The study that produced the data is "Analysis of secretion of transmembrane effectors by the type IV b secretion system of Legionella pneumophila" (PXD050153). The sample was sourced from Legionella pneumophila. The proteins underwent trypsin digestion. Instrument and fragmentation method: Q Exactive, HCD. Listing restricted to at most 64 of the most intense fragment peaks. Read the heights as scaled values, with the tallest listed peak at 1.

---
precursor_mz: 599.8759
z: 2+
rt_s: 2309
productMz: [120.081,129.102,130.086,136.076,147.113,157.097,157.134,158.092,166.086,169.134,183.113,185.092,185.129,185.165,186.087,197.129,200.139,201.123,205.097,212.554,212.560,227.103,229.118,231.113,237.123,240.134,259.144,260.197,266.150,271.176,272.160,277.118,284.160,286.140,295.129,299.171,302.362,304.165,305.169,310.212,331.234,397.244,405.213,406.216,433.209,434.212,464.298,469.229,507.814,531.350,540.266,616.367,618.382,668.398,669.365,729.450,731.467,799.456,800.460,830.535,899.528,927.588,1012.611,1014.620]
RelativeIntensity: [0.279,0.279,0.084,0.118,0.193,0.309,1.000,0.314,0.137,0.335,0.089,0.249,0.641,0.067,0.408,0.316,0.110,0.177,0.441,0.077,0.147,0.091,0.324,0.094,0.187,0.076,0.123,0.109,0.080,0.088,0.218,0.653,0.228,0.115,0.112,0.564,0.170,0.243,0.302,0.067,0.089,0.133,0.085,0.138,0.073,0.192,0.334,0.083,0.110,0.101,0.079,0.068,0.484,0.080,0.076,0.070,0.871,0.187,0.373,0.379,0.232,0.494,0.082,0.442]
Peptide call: AISPVLSSLAIK, probability 99%
Explained intensity: 43%
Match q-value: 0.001
Residues the ladder does not order: A1-I2, S8-L9
Ions assigned:
  147.113 y(1)
  260.197 y(2)
  331.234 y(3)
  531.350 y(5)
  618.382 y(6)
  731.467 y(7)
  830.535 y(8)
  927.588 y(9)
  464.298 y(9)^2
  1014.620 y(10)
  507.814 y(10)^2
  185.129 b(2)
  272.160 b(3)
  668.398 b(7)
  129.102 y(1)-H2O
  130.086 y(1)-NH3
  157.134 a(2)
  266.150 int SPV-H2O
  284.160 int SPV
  310.212 int PVL
  397.244 int ISPV